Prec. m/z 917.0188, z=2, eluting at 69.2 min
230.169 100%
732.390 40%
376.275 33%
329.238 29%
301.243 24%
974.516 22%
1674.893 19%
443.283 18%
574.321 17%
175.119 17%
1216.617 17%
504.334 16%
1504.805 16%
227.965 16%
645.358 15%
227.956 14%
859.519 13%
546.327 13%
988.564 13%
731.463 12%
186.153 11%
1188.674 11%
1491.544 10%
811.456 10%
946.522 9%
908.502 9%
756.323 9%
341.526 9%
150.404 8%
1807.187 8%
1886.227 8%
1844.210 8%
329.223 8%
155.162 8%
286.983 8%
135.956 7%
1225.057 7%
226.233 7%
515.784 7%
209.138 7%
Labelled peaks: 376.275 (y1) | 504.334 (y2) | 731.463 (y4) | 859.519 (y5) | 988.564 (y6) | 1188.674 (y8) | 1504.805 (y11) | 329.238 (b1) | 443.283 (b2) | 574.321 (b3) | 645.358 (b4) | 732.390 (b5) | 974.516 (b7) | 1216.617 (b9) | 301.243 (a1) | 546.327 (a3) | 946.522 (a7) | 908.502 (parent-17(2+)) | 230.169 (intact tag)
Candidate: (tmt)-VNMASIEQNIQK(tmt) (0.99)
Molecular formula: C73[13C]8H139N19[15N]2O24S
Monoisotopic mass: 1832.0232 Da
Mass error: -0.1 ppm
Intensity explained: 68%
Measured neutral mass: 1832.023 Da
Order not shown by the fragments: none

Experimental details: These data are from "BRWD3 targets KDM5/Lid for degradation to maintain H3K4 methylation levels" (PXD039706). The origin of the sample is Drosophila melanogaster. Sample conditions: material: embryos; time: 18-24 h after egg laying; extract: anti-HA immunoprecipitation; mixed conditions: BRWD3-HA IP and Oregon-R control IP, 3 replicates each. Proteolytic enzyme: trypsin. Spectra were acquired by HCD fragmentation; the instrument was Orbitrap Fusion.